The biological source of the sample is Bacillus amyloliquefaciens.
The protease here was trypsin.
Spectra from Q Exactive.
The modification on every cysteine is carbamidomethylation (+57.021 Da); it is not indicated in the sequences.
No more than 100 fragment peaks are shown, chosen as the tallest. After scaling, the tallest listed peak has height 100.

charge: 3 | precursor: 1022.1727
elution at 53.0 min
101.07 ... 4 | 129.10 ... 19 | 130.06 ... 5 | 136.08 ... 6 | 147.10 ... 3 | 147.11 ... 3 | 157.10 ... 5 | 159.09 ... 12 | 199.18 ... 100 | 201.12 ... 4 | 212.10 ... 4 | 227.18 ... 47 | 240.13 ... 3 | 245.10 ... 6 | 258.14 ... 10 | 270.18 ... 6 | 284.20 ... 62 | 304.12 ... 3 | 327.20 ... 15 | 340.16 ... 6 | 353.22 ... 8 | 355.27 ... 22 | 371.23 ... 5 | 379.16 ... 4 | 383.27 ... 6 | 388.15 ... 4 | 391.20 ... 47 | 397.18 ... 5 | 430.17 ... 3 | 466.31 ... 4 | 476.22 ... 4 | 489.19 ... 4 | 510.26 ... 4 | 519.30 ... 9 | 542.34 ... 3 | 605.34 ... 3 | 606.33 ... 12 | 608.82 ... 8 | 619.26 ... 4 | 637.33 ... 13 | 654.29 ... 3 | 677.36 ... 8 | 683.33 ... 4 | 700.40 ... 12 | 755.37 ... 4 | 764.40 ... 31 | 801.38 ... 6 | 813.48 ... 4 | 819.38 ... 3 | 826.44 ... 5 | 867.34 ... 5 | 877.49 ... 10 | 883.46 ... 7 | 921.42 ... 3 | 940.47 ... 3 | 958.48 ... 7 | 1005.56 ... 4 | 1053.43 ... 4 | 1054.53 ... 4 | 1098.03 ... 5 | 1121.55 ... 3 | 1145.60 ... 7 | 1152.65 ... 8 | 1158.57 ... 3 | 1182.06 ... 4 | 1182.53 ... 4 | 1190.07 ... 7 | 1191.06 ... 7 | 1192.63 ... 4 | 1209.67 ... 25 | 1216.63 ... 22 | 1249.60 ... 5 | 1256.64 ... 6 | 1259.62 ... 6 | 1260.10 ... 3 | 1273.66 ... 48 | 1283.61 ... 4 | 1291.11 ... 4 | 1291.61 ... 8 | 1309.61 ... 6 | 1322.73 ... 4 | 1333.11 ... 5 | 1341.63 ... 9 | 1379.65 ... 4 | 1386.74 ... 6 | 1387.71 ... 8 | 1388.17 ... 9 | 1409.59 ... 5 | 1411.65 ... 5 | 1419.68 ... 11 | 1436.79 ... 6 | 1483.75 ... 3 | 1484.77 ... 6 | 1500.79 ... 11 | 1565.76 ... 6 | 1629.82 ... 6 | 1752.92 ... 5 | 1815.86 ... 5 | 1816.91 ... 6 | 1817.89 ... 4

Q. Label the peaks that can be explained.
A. 147.11 [y1 +K], 391.20 [y3 +PM(ox)], 519.30 [y4 +K], 606.33 [y5 +S], 677.36 [y6 +A], 764.40 [y7 +S], 877.49 [y8 +I], 1216.63 [y11 +PNQ], 608.82 [y11(2+)], 1273.66 [y12 +G], 637.33 [y12(2+)], 1386.74 [y13 +I], 1500.79 [y14 +N], 1629.82 [y15 +E], 1190.07 [y21(2+)], 1291.11 [y23(2+) +SD], 1341.63 [y24(2+) +T], 1419.68 [y26(2+) +GV], 227.18 [b2 +II], 284.20 [b3 +G], 383.27 [b4 +V], 958.48 [b10], 1121.55 [b11 +Y], 1249.60 [b12 +Q], 129.10 [y1-H2O], 327.20 [y3-CH4SO], 700.40 [y7-CH4SO], 813.48 [y8-CH4SO], 1209.67 [y12-CH4SO], 1256.64 [y12-NH3], 605.34 [y12-CH4SO(2+)], 1436.79 [y14-CH4SO], 1483.75 [y14-NH3], 1333.11 [y24-NH3(2+)], 466.31 [b5-H2O], 940.47 [b10-H2O], 199.18 [a2], 355.27 [a4], 157.10 [int GV], 201.12 [int VT], 212.10 [int PN], 240.13 [int GVT-H2O], 245.10 [int PM(ox)], 258.14 [int GVT], 270.18 [int IGV], 304.12 [int TSD], 340.16 [int PNQ], 371.23 [int IGVT], 379.16 [int QSY], 388.15 [int SDGQ], 397.18 [int GPNQ], 430.17 [int WEN], 101.07 [imm Q], 136.08 [imm Y], 159.09 [imm W], 1291.61 [y23(2+) iso1]

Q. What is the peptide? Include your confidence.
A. IIGVTSDGQSYQWENIGPNQISASKPM(ox)K
Confidence in the match: confident, 99%

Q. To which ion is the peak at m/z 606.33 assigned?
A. That peak, m/z 606.33, is y5: the last 5 residues (SKPMK), charge 1+.

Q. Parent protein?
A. DUF4879 domain-containing protein (PV946_16895, A0AAP4DJI0), residues 40 to 67.

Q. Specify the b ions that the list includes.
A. b2, b3, b4, b10, b11 and b12.

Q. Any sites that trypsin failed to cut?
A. None present.